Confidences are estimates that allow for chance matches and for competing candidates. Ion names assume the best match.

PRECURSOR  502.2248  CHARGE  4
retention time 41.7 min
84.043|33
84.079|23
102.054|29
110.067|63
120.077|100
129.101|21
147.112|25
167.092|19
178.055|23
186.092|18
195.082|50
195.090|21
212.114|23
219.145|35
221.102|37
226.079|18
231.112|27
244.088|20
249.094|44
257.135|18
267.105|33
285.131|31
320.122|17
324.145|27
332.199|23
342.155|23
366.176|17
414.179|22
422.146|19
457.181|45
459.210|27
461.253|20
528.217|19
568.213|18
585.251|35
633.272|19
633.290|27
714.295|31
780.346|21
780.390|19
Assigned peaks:
y1: 147.11
y3: 332.20
y4: 461.25
y4 2+: 231.11
y6: 633.29
y7: 780.35
y8 2+: 459.21
b2: 195.09
b3: 342.16
b4: 457.18
b5: 528.22
b6: 585.25
b7: 714.30
y1-H2O: 129.10
b3-H2O: 324.15
a2: 167.09
internal FGD: 320.12
internal VEH: 366.18
internal EHF: 414.18
imm. E-H2O: 84.04
imm. K-NH3: 84.08
imm. E: 102.05
Ranking:
#1 GHFDAGEFVEHFGDENAK [99%]
Modifications: none | Molecular formula: C89H120N24O30 | Monoisotopic mass: 2004.8602 Da | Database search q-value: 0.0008 | Measured neutral mass: 2004.870 Da | Order not fixed by the main ion series: G1-H2, F8-E10, G13-D14, N16-A17

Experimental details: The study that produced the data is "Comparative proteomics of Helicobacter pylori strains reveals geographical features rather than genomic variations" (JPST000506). Sample conditions: organism: Helicobacter pylori. Proteolytic enzyme: trypsin.